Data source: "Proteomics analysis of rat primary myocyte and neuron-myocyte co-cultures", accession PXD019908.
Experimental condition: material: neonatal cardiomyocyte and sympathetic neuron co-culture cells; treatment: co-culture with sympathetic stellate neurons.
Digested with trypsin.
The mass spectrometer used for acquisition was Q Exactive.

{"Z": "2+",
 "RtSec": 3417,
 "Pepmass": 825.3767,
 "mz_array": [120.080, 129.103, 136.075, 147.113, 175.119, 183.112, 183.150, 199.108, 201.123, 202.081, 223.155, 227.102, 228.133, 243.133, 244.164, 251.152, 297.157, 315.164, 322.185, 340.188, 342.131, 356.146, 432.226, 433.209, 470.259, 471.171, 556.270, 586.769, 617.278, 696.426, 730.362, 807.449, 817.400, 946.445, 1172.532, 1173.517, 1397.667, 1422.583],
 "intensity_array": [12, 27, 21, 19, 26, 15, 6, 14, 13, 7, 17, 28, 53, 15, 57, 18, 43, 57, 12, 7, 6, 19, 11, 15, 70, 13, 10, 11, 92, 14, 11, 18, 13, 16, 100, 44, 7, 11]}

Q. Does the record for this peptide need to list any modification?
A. No, nothing to report.

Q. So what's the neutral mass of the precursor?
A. 1648.739 Da. Working: subtract the proton mass 1.00728 from the m/z, then multiply by 2.

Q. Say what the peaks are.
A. 147.11 (y1), 617.28 (y5), 730.36 (y6), 817.40 (y7), 946.45 (y8), 1172.53 (y10), 586.77 (y10^2+), 228.13 (b2), 315.16 (b3), 129.10 (y1-H2O), 297.16 (b3-H2O), 183.11 (internal-SL-H2O), 199.11 (internal-PE-CO), 201.12 (internal-SL), 202.08 (internal-NS), 227.10 (internal-PE), 342.13 (internal-PDE), 356.15 (internal-PEE), 471.17 (internal-PDEE), 136.08 (Imm-Y)

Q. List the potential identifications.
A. INSYPEESLPDEEK
Confidence in the match: 99%

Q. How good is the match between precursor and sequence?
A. Calculated m/z 825.3807 implies an error of -4.8 ppm.